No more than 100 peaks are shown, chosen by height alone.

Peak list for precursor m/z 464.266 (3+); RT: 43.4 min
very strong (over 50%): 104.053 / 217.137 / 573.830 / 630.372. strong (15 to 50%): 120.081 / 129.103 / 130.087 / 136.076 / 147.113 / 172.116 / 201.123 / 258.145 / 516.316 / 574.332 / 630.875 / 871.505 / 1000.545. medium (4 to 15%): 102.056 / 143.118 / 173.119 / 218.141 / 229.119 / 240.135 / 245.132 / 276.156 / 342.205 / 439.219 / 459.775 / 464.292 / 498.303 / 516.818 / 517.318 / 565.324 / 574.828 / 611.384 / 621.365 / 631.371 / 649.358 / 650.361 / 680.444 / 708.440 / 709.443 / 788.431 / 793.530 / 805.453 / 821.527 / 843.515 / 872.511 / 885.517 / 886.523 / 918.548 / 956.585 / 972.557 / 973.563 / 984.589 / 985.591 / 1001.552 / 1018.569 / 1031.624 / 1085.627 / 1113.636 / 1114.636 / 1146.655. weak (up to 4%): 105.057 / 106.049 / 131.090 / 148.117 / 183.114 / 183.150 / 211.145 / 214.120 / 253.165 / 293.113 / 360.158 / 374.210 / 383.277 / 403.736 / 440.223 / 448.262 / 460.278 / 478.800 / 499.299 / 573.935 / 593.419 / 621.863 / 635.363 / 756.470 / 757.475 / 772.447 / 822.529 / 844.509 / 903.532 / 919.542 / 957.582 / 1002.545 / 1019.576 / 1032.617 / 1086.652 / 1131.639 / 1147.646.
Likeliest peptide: MLDLLRPIYEK (confidence 99%)
Matched intensity: 69%; Bonds covered: 9 of 10; Neutral mass: 1389.776 Da
Fragment annotation:
217.14 a2
104.05 immonium M
573.83 y9++
630.37 y10++
147.11 y1
129.10 y1-H2O
574.33 y9++ isotope
130.09 y1-NH3
630.88 y10++ isotope
136.08 immonium Y
516.32 y8++
258.15 y2-H2O
201.12 internal LD-CO
516.82 y8++ isotope
276.16 y2
439.22 y3
229.12 internal LD
631.37 y10++ 2nd isotope
102.06 immonium E
649.36 y5
245.13 b2
574.83 y9++ 2nd isotope
218.14 a2 isotope
918.55 y7
498.30 internal DLLR
805.45 y6
459.78 y7++
1146.66 y9
565.32 y9-NH3++
788.43 y6-NH3
517.32 y8++ 2nd isotope
342.21 internal LDL
650.36 y5 isotope
621.37 y10-H2O++
1031.62 y8
148.12 y1 isotope
105.06 immonium M isotope
360.16 b3
183.15 internal PI-CO
621.86 y10-H2O++ isotope
211.15 internal PI
383.28 internal LLR
460.28 y7++ isotope
440.22 y3 isotope
374.21 internal PIY
293.11 internal YE
131.09 y1-NH3 isotope

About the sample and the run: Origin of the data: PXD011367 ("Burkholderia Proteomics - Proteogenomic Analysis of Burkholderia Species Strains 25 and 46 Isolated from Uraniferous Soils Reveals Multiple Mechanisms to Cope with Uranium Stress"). Material from Burkholderia sp. H5.7(2011) was analysed. Sample conditions: strain: SRS-46; genome: SAMN08567954; material: cells; treatment: untreated (no uranium); dose: 0 µM uranium; time: 1 day; medium: 4 M medium with 0.04% yeast extract. Digested with trypsin. Mass spectrometer used: Q Exactive.